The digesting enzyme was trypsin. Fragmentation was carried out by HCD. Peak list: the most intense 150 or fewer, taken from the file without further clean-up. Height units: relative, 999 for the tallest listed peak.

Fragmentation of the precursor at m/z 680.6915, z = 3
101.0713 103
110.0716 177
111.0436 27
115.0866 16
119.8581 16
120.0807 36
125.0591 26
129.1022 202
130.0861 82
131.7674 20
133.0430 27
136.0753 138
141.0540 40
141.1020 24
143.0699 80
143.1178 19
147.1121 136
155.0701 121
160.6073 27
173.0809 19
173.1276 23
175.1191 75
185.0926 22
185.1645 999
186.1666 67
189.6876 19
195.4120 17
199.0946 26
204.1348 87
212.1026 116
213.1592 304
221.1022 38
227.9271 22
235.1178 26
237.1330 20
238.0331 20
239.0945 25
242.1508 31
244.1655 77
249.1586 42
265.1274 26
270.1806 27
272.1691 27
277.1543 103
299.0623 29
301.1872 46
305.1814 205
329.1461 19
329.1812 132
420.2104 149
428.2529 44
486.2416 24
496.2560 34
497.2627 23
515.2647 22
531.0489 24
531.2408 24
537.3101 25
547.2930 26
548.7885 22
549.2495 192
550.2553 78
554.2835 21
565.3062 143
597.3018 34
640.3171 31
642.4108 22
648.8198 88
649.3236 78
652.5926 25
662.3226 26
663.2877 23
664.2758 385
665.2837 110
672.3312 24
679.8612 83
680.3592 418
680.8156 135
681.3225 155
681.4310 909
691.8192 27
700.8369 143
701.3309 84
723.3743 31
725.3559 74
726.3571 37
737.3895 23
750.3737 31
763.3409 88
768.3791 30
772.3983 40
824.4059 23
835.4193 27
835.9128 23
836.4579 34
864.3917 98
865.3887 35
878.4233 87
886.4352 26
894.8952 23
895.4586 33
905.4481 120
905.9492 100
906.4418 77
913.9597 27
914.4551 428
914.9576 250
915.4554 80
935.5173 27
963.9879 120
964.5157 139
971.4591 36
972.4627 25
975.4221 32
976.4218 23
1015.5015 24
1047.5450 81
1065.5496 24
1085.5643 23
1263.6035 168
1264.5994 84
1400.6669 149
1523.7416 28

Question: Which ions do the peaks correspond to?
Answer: 185.1645 -> a2, 914.4551 -> y18(2+), 664.2758 -> y6, 213.1592 -> b2, 914.9576 -> y18(2+) iso1, 305.1814 -> y3, 129.1022 -> y1-18, 549.2495 -> y5, 110.0716 -> immonium H, 1263.6035 -> y12, 420.2104 -> y4, 1400.6669 -> y13, 700.8369 -> y13(2+), 147.1121 -> y1, 329.1812 -> internal QTV, 905.4481 -> y18-18(2+), 963.9879 -> y19(2+), 665.2837 -> y6 iso1, 101.0713 -> immonium Q, 905.9492 -> y18-18(2+) iso1, 864.3917 -> y8, 763.3409 -> y7, 204.1348 -> y2, 1264.5994 -> y12 iso1, 130.0861 -> y1-17, 915.4554 -> y18(2+) iso2, 550.2553 -> y5 iso1, 186.1666 -> a2 iso1, 865.3887 -> y8 iso1, 975.4221 -> y9-17, 750.3737 -> y14(2+), 242.1508 -> internal IQ, 835.4193 -> y16(2+), 270.1806 -> b3, 531.2408 -> y5-18, 976.4218 -> y9-17 iso1, 237.1330 -> internal VH

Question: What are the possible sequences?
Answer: IVGTAVVHGTIQTVN[Deamidated]EDTGK
How sure: 0.99
Lower-ranked matches: none found

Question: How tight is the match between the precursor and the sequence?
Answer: -0.4 ppm, based on a calculated m/z of 680.6918.

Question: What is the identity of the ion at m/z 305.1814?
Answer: m/z 305.1814, ion y3, the last 3 residues (TGK), charge 1+.